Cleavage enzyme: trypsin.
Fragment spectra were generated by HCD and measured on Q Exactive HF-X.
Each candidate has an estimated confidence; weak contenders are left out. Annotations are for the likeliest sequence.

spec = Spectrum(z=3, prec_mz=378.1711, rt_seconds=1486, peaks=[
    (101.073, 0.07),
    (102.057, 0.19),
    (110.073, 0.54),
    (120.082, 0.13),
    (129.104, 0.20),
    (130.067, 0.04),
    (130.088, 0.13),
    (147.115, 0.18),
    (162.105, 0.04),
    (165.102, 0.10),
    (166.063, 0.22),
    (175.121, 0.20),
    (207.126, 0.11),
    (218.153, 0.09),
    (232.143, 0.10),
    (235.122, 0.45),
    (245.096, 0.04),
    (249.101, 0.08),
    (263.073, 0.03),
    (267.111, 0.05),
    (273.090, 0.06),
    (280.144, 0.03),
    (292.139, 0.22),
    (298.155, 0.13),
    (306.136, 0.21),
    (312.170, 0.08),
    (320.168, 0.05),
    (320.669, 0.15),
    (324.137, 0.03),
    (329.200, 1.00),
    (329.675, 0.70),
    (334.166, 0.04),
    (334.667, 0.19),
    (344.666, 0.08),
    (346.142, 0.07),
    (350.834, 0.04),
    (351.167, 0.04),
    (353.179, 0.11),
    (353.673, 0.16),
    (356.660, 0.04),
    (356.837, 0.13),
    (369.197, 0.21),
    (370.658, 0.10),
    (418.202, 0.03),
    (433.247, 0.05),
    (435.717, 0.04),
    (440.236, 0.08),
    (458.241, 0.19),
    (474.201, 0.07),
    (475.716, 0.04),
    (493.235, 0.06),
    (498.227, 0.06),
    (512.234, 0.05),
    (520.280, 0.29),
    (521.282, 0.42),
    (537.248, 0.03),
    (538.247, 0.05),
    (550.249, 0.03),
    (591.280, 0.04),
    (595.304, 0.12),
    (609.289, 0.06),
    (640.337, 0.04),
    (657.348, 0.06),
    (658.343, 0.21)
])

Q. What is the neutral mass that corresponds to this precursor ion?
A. Taking the proton mass 1.00728 off the m/z and then multiplying by 3 gives 1131.491 Da.

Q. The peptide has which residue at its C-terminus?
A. R (arginine).

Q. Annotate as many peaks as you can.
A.
175.121 → y1
232.143 → y2
329.200 → y3
165.102 → y3 2+
458.241 → y4
595.304 → y5
298.155 → y5 2+
435.717 → y7 2+
493.235 → y8 2+
263.073 → b2
312.170 → y3-NH3
353.179 → y6-H2O 2+
353.673 → y6-NH3 2+
346.142 → b3-CH4SO
474.201 → b4-CH4SO
356.837 → precursor-CH4SO 3+
101.073 → immonium Q
102.057 → immonium E
110.073 → immonium H
120.082 → immonium F

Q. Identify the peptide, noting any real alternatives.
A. M[Oxidation]DFQHEPGR
Posterior probability: 0.99

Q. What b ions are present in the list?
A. b2.

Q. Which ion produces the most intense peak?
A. Assignment for m/z 329.200: y3, i.e. the last 3 residues (PGR), charge 1+.